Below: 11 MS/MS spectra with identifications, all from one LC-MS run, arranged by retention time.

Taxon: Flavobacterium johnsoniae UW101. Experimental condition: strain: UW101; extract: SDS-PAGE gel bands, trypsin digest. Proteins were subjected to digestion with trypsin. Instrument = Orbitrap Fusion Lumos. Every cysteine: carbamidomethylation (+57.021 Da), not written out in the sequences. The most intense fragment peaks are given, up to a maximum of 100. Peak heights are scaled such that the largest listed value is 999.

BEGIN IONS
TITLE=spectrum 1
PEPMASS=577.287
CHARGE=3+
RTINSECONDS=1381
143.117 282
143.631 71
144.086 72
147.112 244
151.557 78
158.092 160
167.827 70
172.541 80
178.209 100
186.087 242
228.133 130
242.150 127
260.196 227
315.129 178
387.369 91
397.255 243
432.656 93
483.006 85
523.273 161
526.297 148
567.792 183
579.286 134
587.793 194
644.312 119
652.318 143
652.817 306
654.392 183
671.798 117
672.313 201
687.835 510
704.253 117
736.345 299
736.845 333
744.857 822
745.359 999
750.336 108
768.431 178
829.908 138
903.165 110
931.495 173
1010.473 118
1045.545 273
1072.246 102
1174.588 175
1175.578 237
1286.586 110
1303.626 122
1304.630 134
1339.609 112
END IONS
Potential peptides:
1. AGINAEENYNKEHLK: 99%
Ions assigned: y1 (147.112), internal NA-CO (158.092), internal NA (186.087), internal IN (228.133), b3 (242.150), y2 (260.196), internal NAE (315.129), y3 (397.255), y8++ (523.273), y4 (526.297), y9-NH3++ (579.286), y9++ (587.793), y10++ (652.318), y5 (654.392), y11++ (687.835), y12-NH3++ (736.345), y12-NH3++ isotope (736.845), y12++ (744.857), y12++ isotope (745.359), y6 (768.431), y14++ (829.908), y7 (931.495), y8 (1045.545), y9 (1174.588), y10-NH3 (1286.586), y10 (1303.626), y10 isotope (1304.630)

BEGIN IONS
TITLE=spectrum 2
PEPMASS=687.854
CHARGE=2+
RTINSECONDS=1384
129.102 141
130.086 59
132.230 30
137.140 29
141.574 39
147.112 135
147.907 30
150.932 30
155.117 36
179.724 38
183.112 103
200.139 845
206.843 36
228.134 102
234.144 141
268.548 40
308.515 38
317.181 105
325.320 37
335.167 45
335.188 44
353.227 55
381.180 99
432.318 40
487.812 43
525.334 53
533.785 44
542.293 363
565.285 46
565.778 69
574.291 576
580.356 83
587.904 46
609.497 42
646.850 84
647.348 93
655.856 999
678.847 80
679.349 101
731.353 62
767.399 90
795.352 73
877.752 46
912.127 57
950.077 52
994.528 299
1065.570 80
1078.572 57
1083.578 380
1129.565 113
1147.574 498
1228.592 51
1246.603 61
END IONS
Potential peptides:
1. NLPVRPTTDM[Oxidation]SK: 90%
Ions assigned: y1-H2O (129.102), y1-NH3 (130.086), y1 (147.112), a2 (200.139), b2 (228.134), y2 (234.144), y3-CH4SO (317.181), internal PVR (353.227), y3 (381.180), y10-CH4SO++ (542.293), y10-H2O++ (565.285), y10-NH3++ (565.778), y10++ (574.291), b5 (580.356), parent-CH4SO++ (655.856), parent-H2O++ (678.847), parent-H2O++ isotope (679.349), y7-CH4SO (731.353), y7 (795.352), b9 (994.528), y10-CH4SO (1083.578), y10-H2O (1129.565), y10 (1147.574), b11 (1228.592)

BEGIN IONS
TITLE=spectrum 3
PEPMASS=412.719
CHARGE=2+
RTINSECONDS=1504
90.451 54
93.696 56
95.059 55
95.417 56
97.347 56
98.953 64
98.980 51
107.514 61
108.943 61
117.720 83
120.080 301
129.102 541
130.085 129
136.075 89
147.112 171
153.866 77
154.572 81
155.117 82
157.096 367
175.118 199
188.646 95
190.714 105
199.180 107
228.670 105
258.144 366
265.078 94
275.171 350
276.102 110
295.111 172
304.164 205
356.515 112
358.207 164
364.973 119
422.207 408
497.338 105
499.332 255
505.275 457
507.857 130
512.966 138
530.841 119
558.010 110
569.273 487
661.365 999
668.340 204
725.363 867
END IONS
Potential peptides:
1. VGVFM[Oxidation]QK: 99%
Ions assigned: immonium F (120.080), a2 (129.102), y1-NH3 (130.085), y1 (147.112), b2 (157.096), y2-NH3 (258.144), y2 (275.171), internal M[Oxidation]Q (276.102), internal FM[Oxidation] (295.111), internal GVF (304.164), y3-CH4SO (358.207), y3 (422.207), y4-CH4SO (505.275), y4 (569.273), y6-CH4SO (661.365), y5 (668.340), y6 (725.363)

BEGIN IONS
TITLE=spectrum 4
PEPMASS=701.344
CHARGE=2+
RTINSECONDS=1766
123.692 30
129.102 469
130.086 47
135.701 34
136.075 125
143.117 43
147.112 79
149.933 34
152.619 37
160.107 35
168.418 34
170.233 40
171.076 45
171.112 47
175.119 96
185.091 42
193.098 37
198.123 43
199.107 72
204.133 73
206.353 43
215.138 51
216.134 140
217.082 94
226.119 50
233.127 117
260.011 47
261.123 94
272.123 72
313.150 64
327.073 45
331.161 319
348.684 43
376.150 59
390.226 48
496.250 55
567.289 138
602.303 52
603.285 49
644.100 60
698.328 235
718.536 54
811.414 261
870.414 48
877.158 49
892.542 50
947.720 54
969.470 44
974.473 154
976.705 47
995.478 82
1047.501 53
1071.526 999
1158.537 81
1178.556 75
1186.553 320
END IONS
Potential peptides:
1. SKDPYLMASAYR: 99%
Ions assigned: immonium Y (136.075), y1 (175.119), b2-H2O (198.123), b2-NH3 (199.107), b2 (216.134), internal PY-CO (233.127), internal PY (261.123), b3-H2O (313.150), b3 (331.161), internal DPY (376.150), y4 (496.250), y5 (567.289), y6 (698.328), y7 (811.414), y8 (974.473), y9 (1071.526), y10 (1186.553)

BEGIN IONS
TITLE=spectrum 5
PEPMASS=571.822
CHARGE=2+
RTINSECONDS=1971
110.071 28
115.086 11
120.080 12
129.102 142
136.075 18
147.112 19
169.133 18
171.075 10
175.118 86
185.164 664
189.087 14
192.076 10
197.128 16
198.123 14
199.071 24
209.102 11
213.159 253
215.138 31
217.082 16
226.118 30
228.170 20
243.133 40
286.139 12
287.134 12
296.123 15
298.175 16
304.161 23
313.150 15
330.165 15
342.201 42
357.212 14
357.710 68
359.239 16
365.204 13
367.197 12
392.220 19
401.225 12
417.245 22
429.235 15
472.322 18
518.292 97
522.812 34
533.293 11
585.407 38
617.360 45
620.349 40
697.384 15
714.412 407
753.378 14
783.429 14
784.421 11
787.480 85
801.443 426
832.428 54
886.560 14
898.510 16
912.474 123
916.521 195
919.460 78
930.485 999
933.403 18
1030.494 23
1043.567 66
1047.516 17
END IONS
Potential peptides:
1. VIESPVTIER: 99%
Ions assigned: internal PV-CO (169.133), y1 (175.118), a2 (185.164), internal ES-CO (189.087), internal PV (197.128), internal ES-H2O (199.071), b2 (213.159), internal TI (215.138), internal ES (217.082), internal IE (243.133), y2-NH3 (287.134), internal PVT (298.175), y2 (304.161), internal IES (330.165), b3 (342.201), y6++ (357.710), y7-H2O++ (392.220), y7++ (401.225), y3 (417.245), b4 (429.235), y4 (518.292), y5 (617.360), y6-NH3 (697.384), y6 (714.412), y7-H2O (783.429), y7-NH3 (784.421), y7 (801.443), y8-H2O (912.474), y8 (930.485), y9 (1043.567)

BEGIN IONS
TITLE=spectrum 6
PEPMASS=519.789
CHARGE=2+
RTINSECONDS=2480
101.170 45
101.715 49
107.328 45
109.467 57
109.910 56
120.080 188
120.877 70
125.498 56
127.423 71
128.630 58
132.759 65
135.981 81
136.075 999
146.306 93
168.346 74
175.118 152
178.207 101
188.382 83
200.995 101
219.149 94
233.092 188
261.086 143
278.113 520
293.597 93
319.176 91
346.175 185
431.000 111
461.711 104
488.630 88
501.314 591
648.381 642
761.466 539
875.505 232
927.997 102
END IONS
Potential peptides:
1. YNLFVNLR: 99%
Ions assigned: immonium F (120.080), immonium Y (136.075), y1 (175.118), b2-NH3 (261.086), b2 (278.113), y4 (501.314), y5 (648.381), y6 (761.466), y7 (875.505)

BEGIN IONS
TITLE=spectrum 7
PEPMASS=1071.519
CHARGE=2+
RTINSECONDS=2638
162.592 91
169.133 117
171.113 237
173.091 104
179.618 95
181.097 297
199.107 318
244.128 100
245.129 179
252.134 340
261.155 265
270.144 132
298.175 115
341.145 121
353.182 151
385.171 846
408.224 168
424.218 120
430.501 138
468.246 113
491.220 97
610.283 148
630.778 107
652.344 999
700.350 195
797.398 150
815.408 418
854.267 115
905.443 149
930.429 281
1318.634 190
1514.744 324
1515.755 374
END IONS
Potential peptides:
1. ATPTADAPVTSTVDYPFFNK: 90%
Ions assigned: internal TP-CO (171.113), b2 (173.091), internal TP-H2O (181.097), internal TP (199.107), y2-NH3 (244.128), internal PF (245.129), b3-H2O (252.134), y2 (261.155), b3 (270.144), internal PVT (298.175), b4-H2O (353.182), internal PTAD (385.171), y3 (408.224), b5-H2O (424.218), b7-H2O (610.283), y5 (652.344), y12-H2O++ (700.350), y6 (815.408), y7 (930.429), y11 (1318.634), y13 (1514.744), y13 isotope (1515.755)

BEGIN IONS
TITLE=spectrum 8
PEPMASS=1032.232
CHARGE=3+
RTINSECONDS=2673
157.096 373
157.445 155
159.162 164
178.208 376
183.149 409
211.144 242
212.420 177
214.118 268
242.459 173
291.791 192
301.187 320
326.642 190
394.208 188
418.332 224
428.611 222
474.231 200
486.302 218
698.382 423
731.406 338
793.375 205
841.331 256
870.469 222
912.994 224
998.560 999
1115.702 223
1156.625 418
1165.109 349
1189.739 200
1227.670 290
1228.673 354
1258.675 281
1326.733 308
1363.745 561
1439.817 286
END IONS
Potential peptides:
1. GVVNPISVSFAGVDANKIVASAPGLSSAGKPGK: 90%
Ions assigned: b2 (157.096), y3 (301.187), y5 (486.302), y8 (731.406), y11 (998.560), y13 (1156.625), b13 (1227.670), b13 isotope (1228.673), y15 (1326.733), y16 (1439.817)

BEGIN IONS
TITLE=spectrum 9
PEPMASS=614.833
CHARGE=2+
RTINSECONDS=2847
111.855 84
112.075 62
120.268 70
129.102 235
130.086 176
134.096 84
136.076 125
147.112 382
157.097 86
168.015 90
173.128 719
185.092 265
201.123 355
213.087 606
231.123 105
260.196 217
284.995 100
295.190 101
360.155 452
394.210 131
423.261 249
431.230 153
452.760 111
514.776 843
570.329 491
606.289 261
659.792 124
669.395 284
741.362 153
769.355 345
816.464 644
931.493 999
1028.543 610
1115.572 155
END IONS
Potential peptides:
1. ISPDFVFYIK: 99%
Ions assigned: y1-H2O (129.102), y1-NH3 (130.086), immonium Y (136.076), y1 (147.112), internal SP-CO (157.097), a2 (173.128), internal SP (185.092), b2 (201.123), internal PD (213.087), y2 (260.196), internal PDF (360.155), internal FVF (394.210), y3 (423.261), y8++ (514.776), y4 (570.329), internal PDFVF (606.289), y5 (669.395), internal PDFVFY (769.355), y6 (816.464), y7 (931.493), y8 (1028.543), y9 (1115.572)

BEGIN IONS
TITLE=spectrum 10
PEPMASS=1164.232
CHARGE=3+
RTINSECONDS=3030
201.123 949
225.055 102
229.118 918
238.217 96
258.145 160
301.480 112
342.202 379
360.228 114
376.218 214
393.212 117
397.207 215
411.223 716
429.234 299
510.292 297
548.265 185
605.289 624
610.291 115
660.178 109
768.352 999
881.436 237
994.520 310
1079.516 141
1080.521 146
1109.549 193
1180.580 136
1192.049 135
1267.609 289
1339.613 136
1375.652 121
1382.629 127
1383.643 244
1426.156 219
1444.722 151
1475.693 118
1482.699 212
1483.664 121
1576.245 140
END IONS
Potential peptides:
1. DLLSVLTAASHKLDHSEGSFDSADLIYGGDTQK: 90%
Ions assigned: a2 (201.123), b2 (229.118), y2-NH3 (258.145), b3 (342.202), y3 (376.218), b4-H2O (411.223), b4 (429.234), b5-H2O (510.292), y5 (548.265), y6 (605.289), y7 (768.352), y8 (881.436), y9 (994.520), y10 (1109.549), y11 (1180.580), y22++ (1192.049), y12 (1267.609), y25++ (1339.613), y13 (1382.629)

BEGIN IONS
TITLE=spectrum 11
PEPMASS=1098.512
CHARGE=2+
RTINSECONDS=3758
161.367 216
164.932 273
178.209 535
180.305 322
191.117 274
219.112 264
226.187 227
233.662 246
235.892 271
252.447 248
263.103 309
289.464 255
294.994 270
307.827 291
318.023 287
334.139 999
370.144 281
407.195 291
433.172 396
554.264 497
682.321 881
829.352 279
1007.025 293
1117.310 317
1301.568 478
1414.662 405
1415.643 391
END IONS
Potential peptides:
1. AFDYATLIDDEFLGAFMEK: 90%
Ions assigned: a2 (191.117), b2 (219.112), internal FD (263.103), b3 (334.139), y3 (407.195), y4 (554.264), y6 (682.321), y11 (1301.568), y12 (1414.662)